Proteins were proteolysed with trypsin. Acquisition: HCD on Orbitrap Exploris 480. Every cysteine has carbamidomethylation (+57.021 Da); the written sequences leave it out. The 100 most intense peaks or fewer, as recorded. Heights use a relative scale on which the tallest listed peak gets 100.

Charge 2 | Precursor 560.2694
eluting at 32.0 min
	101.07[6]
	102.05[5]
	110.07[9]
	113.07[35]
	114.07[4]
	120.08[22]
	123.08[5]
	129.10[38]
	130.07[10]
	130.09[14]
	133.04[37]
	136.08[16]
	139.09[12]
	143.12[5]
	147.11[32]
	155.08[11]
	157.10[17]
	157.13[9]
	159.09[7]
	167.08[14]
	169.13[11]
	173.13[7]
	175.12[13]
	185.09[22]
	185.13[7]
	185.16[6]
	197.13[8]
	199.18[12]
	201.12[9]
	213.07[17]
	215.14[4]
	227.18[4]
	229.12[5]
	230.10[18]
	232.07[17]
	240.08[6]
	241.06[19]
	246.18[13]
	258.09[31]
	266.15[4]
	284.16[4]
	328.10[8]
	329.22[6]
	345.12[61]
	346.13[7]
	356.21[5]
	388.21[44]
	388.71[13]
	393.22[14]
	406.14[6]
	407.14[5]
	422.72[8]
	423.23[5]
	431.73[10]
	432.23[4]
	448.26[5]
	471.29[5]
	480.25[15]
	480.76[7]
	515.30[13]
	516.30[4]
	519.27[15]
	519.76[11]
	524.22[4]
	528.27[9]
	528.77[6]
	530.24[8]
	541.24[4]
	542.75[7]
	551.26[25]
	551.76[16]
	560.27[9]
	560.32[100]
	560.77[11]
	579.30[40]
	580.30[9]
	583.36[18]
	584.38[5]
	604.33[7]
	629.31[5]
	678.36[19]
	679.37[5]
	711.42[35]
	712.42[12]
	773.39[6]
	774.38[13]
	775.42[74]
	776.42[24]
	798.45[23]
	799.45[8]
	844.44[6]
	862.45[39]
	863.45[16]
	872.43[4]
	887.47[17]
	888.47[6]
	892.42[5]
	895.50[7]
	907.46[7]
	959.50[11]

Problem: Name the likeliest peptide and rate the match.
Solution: CPSPVWM[+15.9949]VK
Match probability: 99%
Alternative assignments: none close

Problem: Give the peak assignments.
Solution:
147.11 y1
246.18 y2
393.22 y3
579.30 y4
678.36 y5
775.42 y6
388.21 y6++
862.45 y7
431.73 y7++
959.50 y8
480.25 y8++
258.09 b2
345.12 b3
541.24 b5
129.10 y1-H2O
130.09 y1-NH3
329.22 y3-CH4SO
515.30 y4-CH4SO
711.42 y6-CH4SO
356.21 y6-CH4SO++
798.45 y7-CH4SO
844.44 y7-H2O
422.72 y7-H2O++
895.50 y8-CH4SO
448.26 y8-CH4SO++
240.08 b2-H2O
133.04 a1
230.10 a2
528.27 precursor-CH4SO++
551.26 precursor-H2O++
560.27 precursor++
157.10 internal PS-CO
167.08 internal PS-H2O
169.13 internal PV-CO
185.09 internal PS
197.13 internal PV
266.15 internal SPV-H2O
284.16 internal SPV
530.24 internal PVWM[+15.9949]
629.31 internal PVWM[+15.9949]V
159.09 imm. W
346.13 b3 isotope
388.71 y6++ isotope
423.23 y7-H2O++ isotope
432.23 y7++ isotope
480.76 y8++ isotope
516.30 y4-CH4SO isotope
528.77 precursor-CH4SO++ isotope
551.76 precursor-H2O++ isotope
560.77 precursor++ isotope
580.30 y4 isotope
679.37 y5 isotope
712.42 y6-CH4SO isotope
776.42 y6 isotope
799.45 y7-CH4SO isotope
863.45 y7 isotope

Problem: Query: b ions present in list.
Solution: b2, b3 and b5.

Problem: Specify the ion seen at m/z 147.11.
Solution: The ion y1 accounts for m/z 147.11: the last residue (K), charge 1+.

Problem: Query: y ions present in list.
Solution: y1, y2, y3, y4, y5, y6, y7 and y8.